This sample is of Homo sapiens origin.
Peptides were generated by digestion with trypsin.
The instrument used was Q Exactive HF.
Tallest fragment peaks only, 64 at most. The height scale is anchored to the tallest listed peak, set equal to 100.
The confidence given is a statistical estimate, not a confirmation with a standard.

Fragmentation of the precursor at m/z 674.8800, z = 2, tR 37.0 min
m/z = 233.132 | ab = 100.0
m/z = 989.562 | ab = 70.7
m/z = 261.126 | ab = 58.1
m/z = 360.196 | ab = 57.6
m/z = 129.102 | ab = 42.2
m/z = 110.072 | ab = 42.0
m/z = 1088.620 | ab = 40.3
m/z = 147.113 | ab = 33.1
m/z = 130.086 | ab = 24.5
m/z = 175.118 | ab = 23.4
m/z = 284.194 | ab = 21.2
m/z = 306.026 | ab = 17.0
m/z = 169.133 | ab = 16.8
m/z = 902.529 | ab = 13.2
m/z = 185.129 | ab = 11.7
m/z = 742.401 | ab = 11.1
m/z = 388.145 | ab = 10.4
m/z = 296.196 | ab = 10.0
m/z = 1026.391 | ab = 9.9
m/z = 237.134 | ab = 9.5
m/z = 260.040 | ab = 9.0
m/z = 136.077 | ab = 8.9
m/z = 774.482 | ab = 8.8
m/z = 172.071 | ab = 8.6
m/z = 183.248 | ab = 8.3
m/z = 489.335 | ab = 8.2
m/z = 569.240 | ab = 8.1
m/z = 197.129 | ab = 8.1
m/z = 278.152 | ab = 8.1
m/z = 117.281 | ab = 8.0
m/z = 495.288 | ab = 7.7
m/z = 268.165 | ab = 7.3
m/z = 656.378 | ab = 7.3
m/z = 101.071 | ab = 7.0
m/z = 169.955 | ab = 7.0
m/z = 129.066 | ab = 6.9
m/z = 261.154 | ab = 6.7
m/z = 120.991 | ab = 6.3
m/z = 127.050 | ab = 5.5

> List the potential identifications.
1) M[Oxidation]LVSGAGDIKLTK: 0.99

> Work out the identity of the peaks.
y(1) at 147.11, y(4) at 489.34, y(7) at 774.48, y(9) at 902.53, y(10) at 989.56, y(10)^2 at 495.29, y(11) at 1088.62, b(2) at 261.13, b(3) at 360.20, y(1)-H2O at 129.10, y(1)-NH3 at 130.09, b(2)-CH4SO at 197.13, b(3)-CH4SO at 296.20, a(2) at 233.13, GA-CO internal at 101.07, GA internal at 129.07